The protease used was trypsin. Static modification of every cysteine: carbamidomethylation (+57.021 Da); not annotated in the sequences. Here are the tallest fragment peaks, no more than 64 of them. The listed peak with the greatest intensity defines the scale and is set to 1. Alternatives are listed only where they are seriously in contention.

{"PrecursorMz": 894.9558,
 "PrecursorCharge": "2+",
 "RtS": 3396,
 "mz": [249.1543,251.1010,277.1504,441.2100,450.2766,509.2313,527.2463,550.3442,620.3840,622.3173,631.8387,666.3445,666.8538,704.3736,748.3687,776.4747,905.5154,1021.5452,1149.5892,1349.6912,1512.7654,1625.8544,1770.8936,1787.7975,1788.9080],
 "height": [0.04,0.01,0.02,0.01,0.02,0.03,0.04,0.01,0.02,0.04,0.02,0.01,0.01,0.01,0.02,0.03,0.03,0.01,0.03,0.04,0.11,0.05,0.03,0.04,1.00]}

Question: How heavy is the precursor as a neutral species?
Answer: Result 1787.897 Da; calc: (m/z − 1.00728) × 2.

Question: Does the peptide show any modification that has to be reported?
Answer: Modifications to report: none.

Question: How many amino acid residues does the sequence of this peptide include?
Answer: Its length is 15 residues.

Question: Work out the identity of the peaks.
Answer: {"450.2766": "y3", "620.3840": "y5", "776.4747": "y7", "905.5154": "y8", "1149.5892": "y10", "631.8387": "y11(2+)", "1349.6912": "y12", "1512.7654": "y13", "1625.8544": "y14", "277.1504": "b2", "527.2463": "b4", "666.3445": "y12-H2O(2+)", "748.3687": "y13-NH3(2+)", "509.2313": "b4-H2O", "622.3173": "b5-H2O", "249.1543": "a2", "1788.9080": "p"}

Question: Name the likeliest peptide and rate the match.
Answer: YLYSIEDEGVAVFKR, 99%

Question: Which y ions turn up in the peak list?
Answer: y3, y5, y7, y8, y10, y11, y12, y13 and y14.

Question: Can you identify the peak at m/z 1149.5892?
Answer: m/z 1149.5892 is identified as y10, representing the last 10 residues (EDEGVAVFKR), charge 1+.